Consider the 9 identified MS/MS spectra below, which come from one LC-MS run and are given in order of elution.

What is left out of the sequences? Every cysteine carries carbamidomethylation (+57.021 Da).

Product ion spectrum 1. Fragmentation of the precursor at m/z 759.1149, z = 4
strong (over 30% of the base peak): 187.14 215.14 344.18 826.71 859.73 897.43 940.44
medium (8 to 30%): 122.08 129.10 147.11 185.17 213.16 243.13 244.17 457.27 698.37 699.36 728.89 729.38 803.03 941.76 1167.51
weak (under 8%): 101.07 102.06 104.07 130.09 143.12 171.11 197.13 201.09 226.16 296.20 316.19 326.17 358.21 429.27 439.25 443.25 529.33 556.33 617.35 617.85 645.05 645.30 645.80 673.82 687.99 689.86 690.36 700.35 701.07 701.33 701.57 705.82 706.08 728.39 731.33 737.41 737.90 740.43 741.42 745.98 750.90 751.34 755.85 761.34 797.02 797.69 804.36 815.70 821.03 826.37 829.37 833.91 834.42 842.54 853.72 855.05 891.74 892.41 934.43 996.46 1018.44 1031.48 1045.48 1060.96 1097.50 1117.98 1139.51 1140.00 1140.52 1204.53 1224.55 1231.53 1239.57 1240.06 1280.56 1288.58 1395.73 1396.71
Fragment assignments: y1 147.11; y2 244.17; y3 358.21; y6 700.35; y14 2+ 755.85; y15 2+ 833.91; y18 2+ 1031.48; y18 3+ 687.99; y20 2+ 1139.51; y21 3+ 803.03; y22 2+ 1239.57; y22 3+ 826.71; y23 3+ 859.73; y24 3+ 897.43; y25 3+ 940.44; b2 215.14; b3 344.18; b4 457.27; b5 556.33; y1-H2O 129.10; y1-NH3 130.09; y2-H2O 226.16; y10-NH3 1140.52; y23-NH3 2+ 1280.56; b2-H2O 197.13; b3-H2O 326.17; b4-H2O 439.25; a2 187.14; a3 316.19; a4 429.27; int VA-CO 143.12; int VA 171.11; int IV-CO 185.17; int AE 201.09; int IV 213.16; int LE 243.13; Imm-Q 101.07; Imm-E 102.06
Top hit: TLEIVAESEHEERPAGQGRDEPNMNPK
Confidence in the match: very high
Not ruled out: none found
Theoretical neutral mass: 3032.4258 Da | Intensity explained: 65%

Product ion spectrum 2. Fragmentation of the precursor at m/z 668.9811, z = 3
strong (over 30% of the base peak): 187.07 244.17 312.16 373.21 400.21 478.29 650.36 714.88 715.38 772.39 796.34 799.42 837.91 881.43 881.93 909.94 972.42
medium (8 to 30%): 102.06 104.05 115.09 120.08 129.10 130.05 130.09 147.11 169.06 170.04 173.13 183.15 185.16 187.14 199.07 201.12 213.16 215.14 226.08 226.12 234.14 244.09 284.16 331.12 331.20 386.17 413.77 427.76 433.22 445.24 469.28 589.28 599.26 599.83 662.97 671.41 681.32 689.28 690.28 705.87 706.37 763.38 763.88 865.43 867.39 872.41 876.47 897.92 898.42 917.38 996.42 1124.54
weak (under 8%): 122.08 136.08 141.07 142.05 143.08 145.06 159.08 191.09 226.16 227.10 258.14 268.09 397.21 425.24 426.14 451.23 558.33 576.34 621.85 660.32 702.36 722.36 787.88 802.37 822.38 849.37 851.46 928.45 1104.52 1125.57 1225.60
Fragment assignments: y7 2+ 413.77; y8 2+ 478.29; y11 2+ 621.85; y12 2+ 650.36; y13 2+ 714.88; y14 2+ 772.39; y15 2+ 837.91; y16 2+ 881.43; y17 2+ 909.94; b2 187.07; b3 244.09; b4 331.12; y1-H2O 102.06; y8-H2O 2+ 469.28; y13-H2O 2+ 705.87; y13-NH3 2+ 706.37; y14-H2O 2+ 763.38; y14-NH3 2+ 763.88; y16-H2O 2+ 872.41; b2-H2O 169.06; b2-NH3 170.04; b3-H2O 226.08; a2 159.08; precursor-H2O 3+ 662.97; Imm-M 104.05; y13 2+ isotope 715.38; y16 2+ isotope 881.93
Top hit: GQ(deam)GSMDEGTADERAPLIRT
Confidence in the match: very high
Not ruled out: none found
Theoretical neutral mass: 2003.9218 Da | Intensity explained: 44%

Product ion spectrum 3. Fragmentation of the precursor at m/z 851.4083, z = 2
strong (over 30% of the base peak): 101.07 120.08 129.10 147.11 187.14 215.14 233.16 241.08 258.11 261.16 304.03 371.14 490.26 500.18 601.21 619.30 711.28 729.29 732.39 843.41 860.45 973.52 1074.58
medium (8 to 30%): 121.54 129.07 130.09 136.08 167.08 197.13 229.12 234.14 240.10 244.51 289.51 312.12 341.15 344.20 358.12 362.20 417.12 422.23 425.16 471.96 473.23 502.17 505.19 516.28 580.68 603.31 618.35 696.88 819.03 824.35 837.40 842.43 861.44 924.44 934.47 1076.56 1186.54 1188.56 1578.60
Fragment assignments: y1 147.11; y2 234.14; y3 362.20; y4 490.26; y5 619.30; y6 732.39; y7 860.45; y8 973.52; y9 1074.58; b3 371.14; b4 500.18; b6 729.29; y1-H2O 129.10; y1-NH3 130.09; y4-NH3 473.23; y7-H2O 842.43; y7-NH3 843.41; b6-H2O 711.28; b7-H2O 824.35; int TL-CO 187.14; int TL-H2O 197.13; int TL 215.14; int QE-H2O 240.10; int QE 258.11; Imm-Q 101.07
Top hit: (pyro)-QMQEQTLQLEQQSK
Confidence in the match: very high
Not ruled out: none found
Theoretical neutral mass: 1700.8039 Da | Intensity explained: 62%

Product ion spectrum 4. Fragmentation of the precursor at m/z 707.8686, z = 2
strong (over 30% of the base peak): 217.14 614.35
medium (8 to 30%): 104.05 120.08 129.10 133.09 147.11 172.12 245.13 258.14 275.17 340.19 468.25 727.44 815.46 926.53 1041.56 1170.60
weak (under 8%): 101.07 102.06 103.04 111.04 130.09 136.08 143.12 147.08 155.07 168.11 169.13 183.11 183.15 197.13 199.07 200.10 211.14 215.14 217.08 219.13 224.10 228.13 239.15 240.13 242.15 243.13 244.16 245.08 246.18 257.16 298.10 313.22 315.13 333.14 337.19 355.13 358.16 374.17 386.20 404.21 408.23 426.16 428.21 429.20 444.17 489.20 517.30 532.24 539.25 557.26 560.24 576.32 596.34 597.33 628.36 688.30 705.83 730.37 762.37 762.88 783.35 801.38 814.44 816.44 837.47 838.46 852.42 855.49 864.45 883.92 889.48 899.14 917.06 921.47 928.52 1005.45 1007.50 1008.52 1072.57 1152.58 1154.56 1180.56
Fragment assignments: y1 147.11; y2 275.17; y3 404.21; y4 517.30; y5 614.35; y6 727.44; y7 855.49; y8 926.53; y9 1041.56; y10 1170.60; b2 245.13; b3 374.17; b4 489.20; b5 560.24; b6 688.30; b7 801.38; y1-H2O 129.10; y1-NH3 130.09; y2-H2O 257.16; y2-NH3 258.14; y3-H2O 386.20; y5-H2O 596.34; y5-NH3 597.33; y7-NH3 838.46; y10-H2O 1152.58; a2 217.14; a5 532.24; int LP-CO 183.15; int AQ 200.10; int LP 211.14; int IE-CO 215.14; int ED-CO 217.08; int QL 242.15; int IE 243.13; int ED 245.08; int DAQ 315.13; int PLE 340.19; int IED 358.16; int DAQL 428.21; int IEDA 429.20; int PLEQ 468.25; Imm-Q 101.07; Imm-E 102.06; Imm-M 104.05
Top hit: MIEDAQLPLEQK
Confidence in the match: very high
Not ruled out: none found
Theoretical neutral mass: 1413.7174 Da | Intensity explained: 69%

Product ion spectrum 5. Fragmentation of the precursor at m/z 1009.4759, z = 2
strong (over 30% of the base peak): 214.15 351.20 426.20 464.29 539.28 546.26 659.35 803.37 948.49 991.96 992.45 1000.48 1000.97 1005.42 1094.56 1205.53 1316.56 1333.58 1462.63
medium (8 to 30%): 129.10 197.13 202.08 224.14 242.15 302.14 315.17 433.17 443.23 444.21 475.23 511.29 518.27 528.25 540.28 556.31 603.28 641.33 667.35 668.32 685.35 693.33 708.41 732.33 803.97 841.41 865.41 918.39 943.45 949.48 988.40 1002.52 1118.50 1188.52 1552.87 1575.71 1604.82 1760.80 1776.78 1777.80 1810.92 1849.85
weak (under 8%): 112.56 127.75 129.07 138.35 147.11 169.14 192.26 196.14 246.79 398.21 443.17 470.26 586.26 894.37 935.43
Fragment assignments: y4 475.23; y5 603.28; y6 732.33; y7 803.37; y8 918.39; y9 1005.42; y10 1118.50; y11 1205.53; y12 1333.58; y13 1462.63; y14 1575.71; y16 1776.78; b2 242.15; b4 443.23; b5 556.31; b6 685.35; b17 2+ 943.45; y5-NH3 586.26; y9-NH3 988.40; y11-NH3 1188.52; y12-NH3 1316.56; b2-H2O 224.14; b4-NH3 426.20; b5-NH3 539.28; b6-H2O 667.35; b6-NH3 668.32; b15-H2O 2+ 841.41; a2 214.15; precursor-H2O 2+ 1000.48; precursor-NH3 2+ 1000.97; int SN 202.08; int ISN 315.17; int SNLQ(deam) 444.21
Top hit: QISNLQ(deam)QSISDAEQRGEN
Confidence in the match: very high
Not ruled out: none found
Theoretical neutral mass: 2016.9348 Da | Intensity explained: 59%

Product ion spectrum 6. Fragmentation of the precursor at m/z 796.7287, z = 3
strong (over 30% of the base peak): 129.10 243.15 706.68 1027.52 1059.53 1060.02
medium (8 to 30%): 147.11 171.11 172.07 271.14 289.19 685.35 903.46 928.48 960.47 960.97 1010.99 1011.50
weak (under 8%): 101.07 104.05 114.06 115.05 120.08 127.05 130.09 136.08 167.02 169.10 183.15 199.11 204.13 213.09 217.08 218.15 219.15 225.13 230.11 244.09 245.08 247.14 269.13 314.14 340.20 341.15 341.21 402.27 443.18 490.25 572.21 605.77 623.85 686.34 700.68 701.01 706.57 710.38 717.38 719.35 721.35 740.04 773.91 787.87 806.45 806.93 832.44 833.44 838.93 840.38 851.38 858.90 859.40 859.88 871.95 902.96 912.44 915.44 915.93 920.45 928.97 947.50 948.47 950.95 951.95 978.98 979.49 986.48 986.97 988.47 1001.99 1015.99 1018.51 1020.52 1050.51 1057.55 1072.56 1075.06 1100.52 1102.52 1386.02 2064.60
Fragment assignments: y1 147.11; y2 218.15; y3 289.19; y4 402.27; y11 2+ 623.85; y14 2+ 773.91; y16 2+ 902.96; y17 2+ 960.47; y18 2+ 1010.99; y19 2+ 1059.53; b2 115.05; b3 172.07; b4 271.14; b18 2+ 920.45; b20 2+ 1050.51; y1-H2O 129.10; y1-NH3 130.09; y17-CH4SO 2+ 928.48; y17-NH3 2+ 951.95; y18-H2O 2+ 1001.99; y19-CH4SO 2+ 1027.52; a4 243.15; int ATG 230.11; int PTD 314.14; int PTDE 443.18; Imm-Q 101.07; Imm-M 104.05; y16 2+ isotope 903.46; y17 2+ isotope 960.97; y18 2+ isotope 1011.50; y19 2+ isotope 1060.02
Top hit: GGGVPTDEEQATGLEREIM(ox)LAAK
Confidence in the match: very high
Not ruled out: none found
Theoretical neutral mass: 2387.1639 Da | Intensity explained: 65%

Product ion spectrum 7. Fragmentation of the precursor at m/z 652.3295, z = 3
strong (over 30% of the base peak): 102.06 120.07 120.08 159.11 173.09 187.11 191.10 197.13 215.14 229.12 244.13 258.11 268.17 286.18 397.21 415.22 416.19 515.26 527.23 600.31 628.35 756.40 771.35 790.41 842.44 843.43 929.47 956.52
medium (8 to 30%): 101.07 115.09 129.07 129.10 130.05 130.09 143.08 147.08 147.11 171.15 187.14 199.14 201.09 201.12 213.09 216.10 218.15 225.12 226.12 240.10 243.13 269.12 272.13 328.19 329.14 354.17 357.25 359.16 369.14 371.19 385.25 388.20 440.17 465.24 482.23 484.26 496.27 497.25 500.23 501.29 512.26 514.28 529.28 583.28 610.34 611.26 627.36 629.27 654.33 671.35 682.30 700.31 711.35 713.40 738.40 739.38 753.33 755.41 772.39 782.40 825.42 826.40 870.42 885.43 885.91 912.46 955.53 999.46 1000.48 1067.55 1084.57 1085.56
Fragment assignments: y1 147.08; y2 244.13; y3 359.16; y4 515.26; y5 628.35; y6 756.40; y7 843.43; y8 956.52; y9 1085.56; b2 243.13; b4 500.23; b5 629.27; b6 700.31; b7 771.35; b8 870.42; b9 999.46; y1-H2O 129.07; y1-NH3 130.05; y2-H2O 226.12; y4-H2O 497.25; y6-H2O 738.40; y6-NH3 739.38; y7-H2O 825.42; y7-NH3 826.40; y9-H2O 1067.55; b2-H2O 225.12; b3-H2O 354.17; b4-H2O 482.23; b6-H2O 682.30; b7-H2O 753.33; b14-NH3 2+ 790.41; a1 102.06; a2 215.14; int QEA 329.14; int IEQ 371.19; Imm-Q 101.07
Top hit: EIEQEAAVELSQLRDPQ
Confidence in the match: very high
Not ruled out: none found
Theoretical neutral mass: 1953.9643 Da | Intensity explained: 39%

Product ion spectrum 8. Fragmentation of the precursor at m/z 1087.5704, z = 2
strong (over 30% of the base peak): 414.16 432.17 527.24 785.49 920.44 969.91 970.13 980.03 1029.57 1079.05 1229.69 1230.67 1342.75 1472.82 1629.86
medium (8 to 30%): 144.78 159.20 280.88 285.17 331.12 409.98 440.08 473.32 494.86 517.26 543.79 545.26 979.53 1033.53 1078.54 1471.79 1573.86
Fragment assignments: y4 473.32; y7 785.49; y9 1029.57; y11 1229.69; y12 1342.75; y13 1471.79; y15 1629.86; y18 2+ 979.53; b3 331.12; b4 432.17; b5 545.26; b4-H2O 414.16; b5-H2O 527.24; b17-H2O 2+ 920.44; a5 517.26; precursor-H2O 2+ 1078.54; precursor-NH3 2+ 1079.05
Top hit: TDNTLGTEITVEDQLARGLK
Confidence in the match: very high
Not ruled out: none found
Theoretical neutral mass: 2173.1226 Da | Intensity explained: 62%

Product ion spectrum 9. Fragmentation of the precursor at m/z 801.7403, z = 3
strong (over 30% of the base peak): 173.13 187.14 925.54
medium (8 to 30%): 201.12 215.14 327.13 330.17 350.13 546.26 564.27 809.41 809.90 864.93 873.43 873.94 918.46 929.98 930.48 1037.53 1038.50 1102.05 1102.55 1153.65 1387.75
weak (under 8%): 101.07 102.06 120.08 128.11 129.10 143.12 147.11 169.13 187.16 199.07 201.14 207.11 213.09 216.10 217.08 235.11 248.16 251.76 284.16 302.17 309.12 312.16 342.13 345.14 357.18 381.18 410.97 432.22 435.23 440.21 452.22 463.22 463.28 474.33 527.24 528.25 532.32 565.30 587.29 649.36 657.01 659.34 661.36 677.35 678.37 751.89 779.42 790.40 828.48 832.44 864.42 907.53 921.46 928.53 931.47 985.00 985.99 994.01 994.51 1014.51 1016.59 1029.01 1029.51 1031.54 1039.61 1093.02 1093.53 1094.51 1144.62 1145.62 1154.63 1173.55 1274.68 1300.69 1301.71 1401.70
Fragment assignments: y1 147.11; y4 532.32; y5 661.36; y6 790.40; y7 918.46; y8 1031.54; y9 1144.62; y12 2+ 751.89; y13 2+ 809.41; y14 2+ 873.43; y15 2+ 929.98; y16 2+ 994.01; y17 2+ 1037.53; y18 2+ 1102.05; b2 201.12; b3 330.17; y1-H2O 129.10; y8-NH3 1014.51; y14-H2O 2+ 864.42; y14-NH3 2+ 864.93; y15-NH3 2+ 921.46; y16-H2O 2+ 985.00; y17-NH3 2+ 1029.01; y18-NH3 2+ 1093.53; b3-H2O 312.16; b5-H2O 527.24; a2 173.13; a3 302.17; int ESQ-H2O 327.13; int ESQ 345.14; int LQD 357.18; Imm-Q 101.07; Imm-E 102.06; y14 2+ isotope 873.94; y15 2+ isotope 930.48; y17-NH3 2+ isotope 1029.51; y18 2+ isotope 1102.55; y9 isotope 1145.62
Top hit: SLESQLQDTQELLQEETRQK
Confidence in the match: very high
Not ruled out: none found
Theoretical neutral mass: 2402.1925 Da | Intensity explained: 41%

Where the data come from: The material is from Homo sapiens. The method of fragmentation was HCD.